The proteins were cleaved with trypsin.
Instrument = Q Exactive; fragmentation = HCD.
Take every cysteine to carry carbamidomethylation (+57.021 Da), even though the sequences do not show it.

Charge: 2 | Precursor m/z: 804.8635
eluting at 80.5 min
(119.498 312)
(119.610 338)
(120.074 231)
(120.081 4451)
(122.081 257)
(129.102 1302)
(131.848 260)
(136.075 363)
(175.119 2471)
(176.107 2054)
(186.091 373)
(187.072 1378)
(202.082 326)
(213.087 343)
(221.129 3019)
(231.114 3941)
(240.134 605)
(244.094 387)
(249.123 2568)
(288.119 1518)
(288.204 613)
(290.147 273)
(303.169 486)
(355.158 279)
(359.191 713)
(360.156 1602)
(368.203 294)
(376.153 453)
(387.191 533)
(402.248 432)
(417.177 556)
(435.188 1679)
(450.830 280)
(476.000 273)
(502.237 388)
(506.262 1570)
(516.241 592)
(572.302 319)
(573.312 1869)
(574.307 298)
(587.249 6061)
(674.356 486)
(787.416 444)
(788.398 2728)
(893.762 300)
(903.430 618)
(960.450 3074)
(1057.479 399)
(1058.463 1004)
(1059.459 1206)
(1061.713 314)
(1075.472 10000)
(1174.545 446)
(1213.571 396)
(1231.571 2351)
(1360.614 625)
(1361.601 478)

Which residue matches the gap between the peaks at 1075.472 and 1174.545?
It works out to 99.073, which fits valine (V) (residue mass 99.068).

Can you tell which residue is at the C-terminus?
Arginine, symbol R.

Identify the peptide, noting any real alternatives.
FTEGVN(deam)GDNTGNNLR
Confidence: 99%

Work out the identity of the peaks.
- y(10), 1075.472
- imm. F, 120.081
- b(2)-H2O, 231.114
- y(9), 960.450
- a(2), 221.129
- y(7), 788.398
- b(2), 249.123
- y(1), 175.119
- y(12), 1231.571
- y(5), 573.312
- b(4), 435.188
- b(3)-H2O, 360.156
- internal TEG, 288.119
- internal EG, 187.072
- y(10)-NH3 isotope, 1059.459
- y(10)-NH3, 1058.463
- y(13), 1360.614
- y(8), 903.430
- y(2), 288.204
- b(5)-H2O, 516.241
- b(4)-H2O, 417.177
- internal TEGV, 387.191
- y(6), 674.356
- y(11), 1174.545
- y(3), 402.248
- y(10)-H2O, 1057.479
- y(12)-H2O, 1213.571

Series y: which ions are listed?
y1, y2, y3, y5, y6, y7, y8, y9, y10, y11, y12 and y13.